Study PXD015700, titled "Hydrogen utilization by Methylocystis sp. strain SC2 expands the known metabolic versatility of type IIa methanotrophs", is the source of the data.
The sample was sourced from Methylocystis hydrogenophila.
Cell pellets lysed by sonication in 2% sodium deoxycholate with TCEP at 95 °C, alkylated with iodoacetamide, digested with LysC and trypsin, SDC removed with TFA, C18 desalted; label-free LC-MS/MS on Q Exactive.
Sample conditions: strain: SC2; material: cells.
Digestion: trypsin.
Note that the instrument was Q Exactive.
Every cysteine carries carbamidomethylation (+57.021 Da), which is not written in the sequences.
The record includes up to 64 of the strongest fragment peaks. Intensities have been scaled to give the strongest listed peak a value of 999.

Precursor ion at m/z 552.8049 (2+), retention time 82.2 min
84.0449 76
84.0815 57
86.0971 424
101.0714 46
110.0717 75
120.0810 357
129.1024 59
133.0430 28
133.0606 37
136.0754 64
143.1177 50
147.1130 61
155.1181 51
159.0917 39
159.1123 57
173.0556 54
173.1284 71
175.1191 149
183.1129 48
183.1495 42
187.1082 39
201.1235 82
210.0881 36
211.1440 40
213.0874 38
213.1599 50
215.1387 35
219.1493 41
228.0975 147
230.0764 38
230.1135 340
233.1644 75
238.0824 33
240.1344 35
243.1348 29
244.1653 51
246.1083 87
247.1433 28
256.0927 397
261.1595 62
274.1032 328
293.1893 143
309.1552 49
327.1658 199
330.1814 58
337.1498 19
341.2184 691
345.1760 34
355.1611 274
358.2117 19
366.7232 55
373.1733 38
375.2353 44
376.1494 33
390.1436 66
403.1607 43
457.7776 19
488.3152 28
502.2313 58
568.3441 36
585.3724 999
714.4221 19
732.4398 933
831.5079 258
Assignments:
y5 585.3724
y6 732.4398
L/I immonium 86.0971
b3-H2O 256.0927
F immonium 120.0810
b3 274.1032
b4-H2O 355.1611
y7 831.5079
y1 175.1191
y5++ 293.1893
a3 246.1083
internal TV 201.1235
internal TV-CO 173.1284
b5-H2O 502.2313
y6++ 366.7232
b2 173.0556
internal TV-H2O 183.1129
y3 375.2353
internal PI-CO 183.1495
internal VF-CO 219.1493
internal PI 211.1440
b4 373.1733
y5-NH3 568.3441
a4 345.1760
y4 488.3152
internal VF 247.1433
y3-NH3 358.2117
y8-H2O++ 457.7776
Assignment: DGTVFPISLR
Estimated confidence: 0.99
PTMs: none
Molecular formula: C50H81N13O15
Calculated monoisotopic mass: 1103.5975 Da
Precursor error: -2.0 ppm
Matched intensity: 64%
Backbone bonds with an ion: 7 of 9
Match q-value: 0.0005
Observed mass: 1103.595 Da
Order not shown by the fragments: D1-G2, S8-L9